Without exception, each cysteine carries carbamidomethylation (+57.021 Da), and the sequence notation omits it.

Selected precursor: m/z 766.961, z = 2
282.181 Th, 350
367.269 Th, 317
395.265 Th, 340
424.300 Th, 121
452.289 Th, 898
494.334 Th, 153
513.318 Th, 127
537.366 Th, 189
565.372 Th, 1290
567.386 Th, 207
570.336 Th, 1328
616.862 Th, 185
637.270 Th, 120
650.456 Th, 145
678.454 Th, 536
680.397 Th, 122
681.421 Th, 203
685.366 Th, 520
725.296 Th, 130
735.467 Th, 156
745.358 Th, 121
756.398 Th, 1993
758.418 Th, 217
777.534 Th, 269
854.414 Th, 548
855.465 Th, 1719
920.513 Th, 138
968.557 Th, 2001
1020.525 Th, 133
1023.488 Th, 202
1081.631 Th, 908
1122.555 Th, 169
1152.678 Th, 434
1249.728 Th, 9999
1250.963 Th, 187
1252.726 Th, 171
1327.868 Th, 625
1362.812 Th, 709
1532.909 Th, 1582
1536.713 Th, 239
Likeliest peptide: LGIPAIIVADGPAGLR - 0.99
Molecular formula: C70H121N19O19
Bond coverage: 10 of 15
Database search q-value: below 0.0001
Protein match: Beta-glucosidase (SAMN05444388_104193, A0A1M5MJ24)
Residues: 118-133
Taxon: Flavobacterium johnsoniae
Assignments: 1249.728: y13, 968.557: y10, 756.398: y8, 855.465: y9, 1532.909: prec, 570.336: y6, 565.372: b6, 1081.631: y11, 452.289: b5, 1362.812: y14, 678.454: b7, 685.366: y7, 1152.678: y12, 282.181: int. IPA, 395.265: int. IPAI, 777.534: b8, 616.862: y13-NH3++, 494.334: int. PAIIV, 513.318: y5

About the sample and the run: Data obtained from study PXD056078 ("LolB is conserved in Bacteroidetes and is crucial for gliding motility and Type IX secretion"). The sample originates from Flavobacterium johnsoniae. Proteins were digested with trypsin. The measurements were made on timsTOF Pro.